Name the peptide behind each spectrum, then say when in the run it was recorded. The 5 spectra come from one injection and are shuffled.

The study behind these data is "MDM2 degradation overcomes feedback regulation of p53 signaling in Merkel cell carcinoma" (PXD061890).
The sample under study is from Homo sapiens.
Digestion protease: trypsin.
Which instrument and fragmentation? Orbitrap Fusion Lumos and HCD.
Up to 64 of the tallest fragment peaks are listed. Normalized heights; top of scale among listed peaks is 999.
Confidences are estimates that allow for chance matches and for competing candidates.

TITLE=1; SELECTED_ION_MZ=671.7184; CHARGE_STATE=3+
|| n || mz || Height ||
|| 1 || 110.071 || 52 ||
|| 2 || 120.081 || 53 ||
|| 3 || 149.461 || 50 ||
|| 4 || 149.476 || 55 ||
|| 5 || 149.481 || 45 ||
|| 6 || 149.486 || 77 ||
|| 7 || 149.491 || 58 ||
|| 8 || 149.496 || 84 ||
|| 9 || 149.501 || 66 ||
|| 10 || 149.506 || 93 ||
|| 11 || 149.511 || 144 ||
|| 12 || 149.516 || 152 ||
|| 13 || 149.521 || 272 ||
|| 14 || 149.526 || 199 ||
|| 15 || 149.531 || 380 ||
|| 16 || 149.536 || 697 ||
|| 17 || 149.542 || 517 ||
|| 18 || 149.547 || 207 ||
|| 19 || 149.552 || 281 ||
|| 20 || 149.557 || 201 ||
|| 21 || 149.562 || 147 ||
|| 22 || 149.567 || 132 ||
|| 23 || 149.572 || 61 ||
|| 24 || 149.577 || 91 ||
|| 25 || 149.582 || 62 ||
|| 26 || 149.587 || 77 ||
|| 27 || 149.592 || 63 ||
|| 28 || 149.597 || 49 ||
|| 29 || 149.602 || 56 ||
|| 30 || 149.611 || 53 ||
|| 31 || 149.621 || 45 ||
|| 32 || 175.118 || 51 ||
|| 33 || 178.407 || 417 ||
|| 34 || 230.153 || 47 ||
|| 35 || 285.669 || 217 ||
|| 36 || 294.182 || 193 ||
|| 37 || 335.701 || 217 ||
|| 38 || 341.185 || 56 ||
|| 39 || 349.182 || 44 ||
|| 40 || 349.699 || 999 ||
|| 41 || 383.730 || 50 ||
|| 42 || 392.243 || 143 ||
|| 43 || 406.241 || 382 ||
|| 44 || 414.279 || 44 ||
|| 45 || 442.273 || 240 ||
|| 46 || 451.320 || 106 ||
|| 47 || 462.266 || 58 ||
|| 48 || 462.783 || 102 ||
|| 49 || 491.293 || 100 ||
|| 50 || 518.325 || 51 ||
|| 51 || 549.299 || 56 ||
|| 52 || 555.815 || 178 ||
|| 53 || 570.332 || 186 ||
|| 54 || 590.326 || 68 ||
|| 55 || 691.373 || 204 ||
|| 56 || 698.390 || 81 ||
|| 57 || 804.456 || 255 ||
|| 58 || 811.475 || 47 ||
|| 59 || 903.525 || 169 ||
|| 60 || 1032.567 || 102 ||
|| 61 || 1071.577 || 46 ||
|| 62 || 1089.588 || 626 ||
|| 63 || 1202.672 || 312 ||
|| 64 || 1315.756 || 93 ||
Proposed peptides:
  (tmtpro)-HQQLLGEVLTQLSSR	almost certain, 99%
Peaks accounted for: 110.071 is Imm-H; 175.118 is y1; 285.669 is b2++; 341.185 is b3-NH3++; 349.182 is y3; 349.699 is b3++; 406.241 is b4++; 414.279 is a1; 442.273 is b1; 462.266 is y4; 462.783 is b5++; 491.293 is b6++; 555.815 is b7++; 570.332 is b2; 590.326 is y5; 691.373 is y6; 698.390 is b3; 804.456 is y7; 811.475 is b4; 903.525 is y8; 1032.567 is y9; 1071.577 is y10-H2O; 1089.588 is y10; 1202.672 is y11; 1315.756 is y12
RT (min): 59.5

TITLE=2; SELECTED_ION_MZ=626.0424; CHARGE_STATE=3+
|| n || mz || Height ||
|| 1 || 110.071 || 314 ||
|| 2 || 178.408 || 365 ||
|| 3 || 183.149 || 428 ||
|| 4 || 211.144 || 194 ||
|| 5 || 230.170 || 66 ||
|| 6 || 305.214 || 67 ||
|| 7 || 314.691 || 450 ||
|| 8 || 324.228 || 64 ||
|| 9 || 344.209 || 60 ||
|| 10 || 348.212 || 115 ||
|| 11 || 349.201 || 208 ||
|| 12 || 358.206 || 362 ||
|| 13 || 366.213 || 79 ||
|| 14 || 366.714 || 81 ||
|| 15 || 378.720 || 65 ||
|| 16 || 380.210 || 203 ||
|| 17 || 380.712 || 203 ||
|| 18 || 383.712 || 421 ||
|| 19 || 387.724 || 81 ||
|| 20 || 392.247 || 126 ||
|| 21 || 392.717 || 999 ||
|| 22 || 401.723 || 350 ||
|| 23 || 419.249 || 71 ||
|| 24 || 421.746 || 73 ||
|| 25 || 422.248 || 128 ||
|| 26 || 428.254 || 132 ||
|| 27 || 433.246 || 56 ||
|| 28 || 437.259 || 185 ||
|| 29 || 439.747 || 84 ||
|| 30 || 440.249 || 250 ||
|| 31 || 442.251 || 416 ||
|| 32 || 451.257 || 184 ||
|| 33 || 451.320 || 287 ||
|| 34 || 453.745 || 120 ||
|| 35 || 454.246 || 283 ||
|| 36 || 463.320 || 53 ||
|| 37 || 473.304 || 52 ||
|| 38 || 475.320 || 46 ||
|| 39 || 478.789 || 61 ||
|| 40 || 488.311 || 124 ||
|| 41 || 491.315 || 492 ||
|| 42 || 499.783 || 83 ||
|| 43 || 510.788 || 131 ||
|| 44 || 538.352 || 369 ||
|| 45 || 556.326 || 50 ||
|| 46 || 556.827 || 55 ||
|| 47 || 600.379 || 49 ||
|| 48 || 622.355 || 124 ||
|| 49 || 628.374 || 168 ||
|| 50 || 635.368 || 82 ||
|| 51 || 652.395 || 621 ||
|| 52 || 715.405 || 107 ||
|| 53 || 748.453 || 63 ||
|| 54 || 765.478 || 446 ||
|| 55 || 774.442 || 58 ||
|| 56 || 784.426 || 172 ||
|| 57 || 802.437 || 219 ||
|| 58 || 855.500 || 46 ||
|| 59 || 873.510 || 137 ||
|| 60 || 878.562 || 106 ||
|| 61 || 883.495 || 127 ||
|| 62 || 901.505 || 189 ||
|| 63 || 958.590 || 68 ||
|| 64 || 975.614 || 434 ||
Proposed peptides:
  (tmtpro)-SVHSSVPLLNSK(tmtpro)	almost certain, 99%
Peaks accounted for: 110.071 is Imm-H; 183.149 is internal-PL-CO; 211.144 is internal-PL; 305.214 is tag ion; 314.691 is b3++; 324.228 is internal-PLL; 349.201 is b4-H2O++; 358.206 is b4++; 392.247 is b1; 392.717 is b5-H2O++; 401.723 is b5++; 442.251 is b6-H2O++; 451.257 is b6++; 451.320 is y1; 463.320 is a2; 473.304 is b2-H2O; 488.311 is y6++; 491.315 is b2; 499.783 is b7++; 538.352 is y2; 556.326 is b8++; 556.827 is b8++ 13C; 600.379 is a3; 628.374 is b3; 635.368 is y3-NH3; 652.395 is y3; 715.405 is b4; 748.453 is y4-NH3; 765.478 is y4; 774.442 is a5; 784.426 is b5-H2O; 802.437 is b5; 873.510 is a6; 878.562 is y5; 883.495 is b6-H2O; 901.505 is b6; 958.590 is y6-NH3; 975.614 is y6
RT (min): 27.7

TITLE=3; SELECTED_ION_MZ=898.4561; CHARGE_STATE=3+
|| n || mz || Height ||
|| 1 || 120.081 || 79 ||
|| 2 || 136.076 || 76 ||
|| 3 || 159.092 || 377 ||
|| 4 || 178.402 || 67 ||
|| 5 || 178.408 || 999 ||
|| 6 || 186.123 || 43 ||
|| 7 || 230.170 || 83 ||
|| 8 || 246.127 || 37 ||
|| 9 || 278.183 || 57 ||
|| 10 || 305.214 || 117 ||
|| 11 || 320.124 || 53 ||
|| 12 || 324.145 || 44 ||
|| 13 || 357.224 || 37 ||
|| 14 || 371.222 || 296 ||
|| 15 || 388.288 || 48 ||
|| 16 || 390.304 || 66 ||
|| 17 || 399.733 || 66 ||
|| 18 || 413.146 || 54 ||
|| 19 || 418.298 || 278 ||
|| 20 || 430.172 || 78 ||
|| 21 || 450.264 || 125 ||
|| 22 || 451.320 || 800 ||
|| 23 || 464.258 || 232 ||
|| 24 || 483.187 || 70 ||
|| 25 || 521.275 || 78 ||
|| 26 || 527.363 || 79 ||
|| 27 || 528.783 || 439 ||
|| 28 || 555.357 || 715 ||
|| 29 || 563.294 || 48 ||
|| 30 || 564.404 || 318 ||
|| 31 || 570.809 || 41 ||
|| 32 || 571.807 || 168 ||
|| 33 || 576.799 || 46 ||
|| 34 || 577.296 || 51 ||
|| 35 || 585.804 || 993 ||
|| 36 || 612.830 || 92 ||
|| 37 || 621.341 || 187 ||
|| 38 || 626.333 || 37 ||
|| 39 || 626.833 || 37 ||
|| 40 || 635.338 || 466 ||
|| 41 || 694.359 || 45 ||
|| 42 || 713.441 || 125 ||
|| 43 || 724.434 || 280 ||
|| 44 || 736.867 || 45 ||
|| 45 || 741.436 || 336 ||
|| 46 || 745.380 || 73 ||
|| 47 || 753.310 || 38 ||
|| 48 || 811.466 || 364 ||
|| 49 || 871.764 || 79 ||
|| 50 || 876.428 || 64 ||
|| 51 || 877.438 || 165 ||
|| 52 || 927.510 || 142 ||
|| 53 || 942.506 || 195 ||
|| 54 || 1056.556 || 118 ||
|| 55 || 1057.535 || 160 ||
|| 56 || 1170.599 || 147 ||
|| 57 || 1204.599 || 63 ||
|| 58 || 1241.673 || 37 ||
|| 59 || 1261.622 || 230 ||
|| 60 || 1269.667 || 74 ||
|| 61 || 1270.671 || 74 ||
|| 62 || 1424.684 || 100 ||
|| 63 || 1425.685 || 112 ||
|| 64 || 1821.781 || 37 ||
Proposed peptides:
  (tmtpro)-IHWWENVYGFDMSC(cam)IK(tmtpro)	almost certain, 99%
Peaks accounted for: 120.081 is Imm-F; 136.076 is Imm-Y; 159.092 is Imm-W; 278.183 is b2++; 305.214 is tag ion; 320.124 is internal-GFD; 324.145 is internal-HW; 371.222 is b3++; 390.304 is a1; 418.298 is b1; 430.172 is internal-WEN; 451.320 is y1; 464.258 is b4++; 483.187 is internal-YGFD; 527.363 is a2; 528.783 is b5++; 555.357 is b2; 564.404 is y2; 576.799 is b6-H2O++; 577.296 is b6-NH3++; 585.804 is b6++; 626.333 is b7-H2O++; 626.833 is b7-H2O++ 13C; 635.338 is b7++; 713.441 is a3; 724.434 is y3; 736.867 is b9-NH3++; 741.436 is b3; 745.380 is b9++; 811.466 is y4; 876.428 is b11++; 927.510 is b4; 942.506 is y5; 1056.556 is b5; 1057.535 is y6; 1170.599 is b6; 1204.599 is y7; 1241.673 is a7; 1261.622 is y8; 1269.667 is b7; 1270.671 is b7 13C; 1424.684 is y9; 1425.685 is y9 13C
RT (min): 81.9

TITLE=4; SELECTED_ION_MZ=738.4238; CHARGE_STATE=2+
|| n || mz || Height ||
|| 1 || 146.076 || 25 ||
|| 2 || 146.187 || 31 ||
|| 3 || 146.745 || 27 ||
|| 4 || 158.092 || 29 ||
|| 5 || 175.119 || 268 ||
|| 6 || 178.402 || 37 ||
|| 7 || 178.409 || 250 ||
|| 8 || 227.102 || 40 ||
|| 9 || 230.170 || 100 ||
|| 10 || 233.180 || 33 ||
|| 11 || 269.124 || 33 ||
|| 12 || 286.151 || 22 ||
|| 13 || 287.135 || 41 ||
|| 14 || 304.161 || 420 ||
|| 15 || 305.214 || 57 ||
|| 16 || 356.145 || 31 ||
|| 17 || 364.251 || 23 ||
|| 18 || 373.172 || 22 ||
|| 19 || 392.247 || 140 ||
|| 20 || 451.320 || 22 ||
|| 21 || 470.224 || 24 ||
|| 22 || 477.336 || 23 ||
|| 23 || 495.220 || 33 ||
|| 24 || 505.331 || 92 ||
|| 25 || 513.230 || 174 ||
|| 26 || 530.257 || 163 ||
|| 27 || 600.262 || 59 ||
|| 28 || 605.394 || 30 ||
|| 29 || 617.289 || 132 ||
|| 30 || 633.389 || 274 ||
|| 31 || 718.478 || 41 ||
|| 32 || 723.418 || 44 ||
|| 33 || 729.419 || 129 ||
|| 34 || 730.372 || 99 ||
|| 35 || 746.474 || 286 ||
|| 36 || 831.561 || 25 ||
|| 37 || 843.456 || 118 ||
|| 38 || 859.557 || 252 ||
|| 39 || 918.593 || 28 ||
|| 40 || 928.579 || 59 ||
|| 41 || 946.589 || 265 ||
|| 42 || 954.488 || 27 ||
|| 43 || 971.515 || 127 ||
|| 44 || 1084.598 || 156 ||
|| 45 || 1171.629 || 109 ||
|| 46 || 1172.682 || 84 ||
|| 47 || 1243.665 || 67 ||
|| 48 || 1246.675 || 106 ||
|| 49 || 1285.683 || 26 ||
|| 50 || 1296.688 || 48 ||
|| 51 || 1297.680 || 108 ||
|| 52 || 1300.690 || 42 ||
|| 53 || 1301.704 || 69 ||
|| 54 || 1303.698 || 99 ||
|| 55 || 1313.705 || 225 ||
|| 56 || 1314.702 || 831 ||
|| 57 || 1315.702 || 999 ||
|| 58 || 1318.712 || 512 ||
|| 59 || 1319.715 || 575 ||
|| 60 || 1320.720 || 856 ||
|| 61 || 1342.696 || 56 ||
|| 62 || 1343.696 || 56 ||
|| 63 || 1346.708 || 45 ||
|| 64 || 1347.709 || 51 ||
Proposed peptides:
  (tmtpro)-SLQLLSPEER	almost certain, 99%
Peaks accounted for: 158.092 is y1-NH3; 175.119 is y1; 286.151 is y2-H2O; 287.135 is y2-NH3; 304.161 is y2; 305.214 is tag ion; 356.145 is internal-PEE; 364.251 is a1; 392.247 is b1; 477.336 is a2; 505.331 is b2; 513.230 is y4-NH3; 530.257 is y4; 600.262 is y5-NH3; 605.394 is a3; 617.289 is y5; 633.389 is b3; 718.478 is a4; 729.419 is parent-H2O++; 730.372 is y6; 746.474 is b4; 831.561 is a5; 843.456 is y7; 859.557 is b5; 918.593 is a6; 928.579 is b6-H2O; 946.589 is b6; 954.488 is y8-NH3; 971.515 is y8; 1084.598 is y9; 1172.682 is b8
RT (min): 35.0

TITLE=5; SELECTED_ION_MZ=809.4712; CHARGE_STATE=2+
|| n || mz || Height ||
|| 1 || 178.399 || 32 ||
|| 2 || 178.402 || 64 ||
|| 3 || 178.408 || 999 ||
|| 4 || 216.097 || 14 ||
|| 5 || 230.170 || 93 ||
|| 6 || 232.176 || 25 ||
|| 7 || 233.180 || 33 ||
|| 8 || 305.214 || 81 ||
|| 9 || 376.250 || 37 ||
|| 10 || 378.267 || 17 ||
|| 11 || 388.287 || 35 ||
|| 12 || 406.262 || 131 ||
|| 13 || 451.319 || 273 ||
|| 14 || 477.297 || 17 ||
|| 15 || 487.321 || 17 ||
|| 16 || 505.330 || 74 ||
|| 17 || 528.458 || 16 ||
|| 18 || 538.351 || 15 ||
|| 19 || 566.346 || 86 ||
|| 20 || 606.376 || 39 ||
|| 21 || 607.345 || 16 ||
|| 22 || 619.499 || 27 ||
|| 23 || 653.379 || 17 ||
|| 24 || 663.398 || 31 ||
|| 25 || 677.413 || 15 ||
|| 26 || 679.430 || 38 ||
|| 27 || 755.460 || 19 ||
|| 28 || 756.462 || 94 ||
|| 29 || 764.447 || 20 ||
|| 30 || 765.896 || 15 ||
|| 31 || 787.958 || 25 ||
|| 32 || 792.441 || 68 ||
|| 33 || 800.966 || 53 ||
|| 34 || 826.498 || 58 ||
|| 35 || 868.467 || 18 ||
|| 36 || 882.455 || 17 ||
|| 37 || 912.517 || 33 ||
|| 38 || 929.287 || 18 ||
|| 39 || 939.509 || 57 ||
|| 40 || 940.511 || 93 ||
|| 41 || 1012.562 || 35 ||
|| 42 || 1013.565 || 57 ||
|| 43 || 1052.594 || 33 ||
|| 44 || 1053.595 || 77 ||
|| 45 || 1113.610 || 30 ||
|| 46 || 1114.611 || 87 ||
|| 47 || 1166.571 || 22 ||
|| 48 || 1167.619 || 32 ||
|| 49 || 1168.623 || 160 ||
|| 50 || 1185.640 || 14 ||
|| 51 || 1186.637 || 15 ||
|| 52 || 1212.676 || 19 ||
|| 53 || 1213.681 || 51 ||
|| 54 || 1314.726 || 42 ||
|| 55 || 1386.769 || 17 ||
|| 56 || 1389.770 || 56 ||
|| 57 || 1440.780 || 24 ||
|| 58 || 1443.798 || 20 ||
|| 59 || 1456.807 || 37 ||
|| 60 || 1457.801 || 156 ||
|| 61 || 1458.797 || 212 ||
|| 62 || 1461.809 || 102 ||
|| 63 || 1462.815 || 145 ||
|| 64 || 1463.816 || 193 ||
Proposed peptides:
  (tmtpro)-TVTGEFIDK(tmtpro)	almost certain, 99%
Peaks accounted for: 305.214 is tag ion; 378.267 is a1; 406.262 is b1; 451.319 is y1; 487.321 is b2-H2O; 505.330 is b2; 566.346 is y2; 606.376 is b3; 663.398 is b4; 679.430 is y3; 764.447 is a5; 792.441 is b5; 826.498 is y4; 939.509 is b6; 1012.562 is y6; 1052.594 is b7; 1113.610 is y7; 1167.619 is b8; 1212.676 is y8
RT (min): 33.0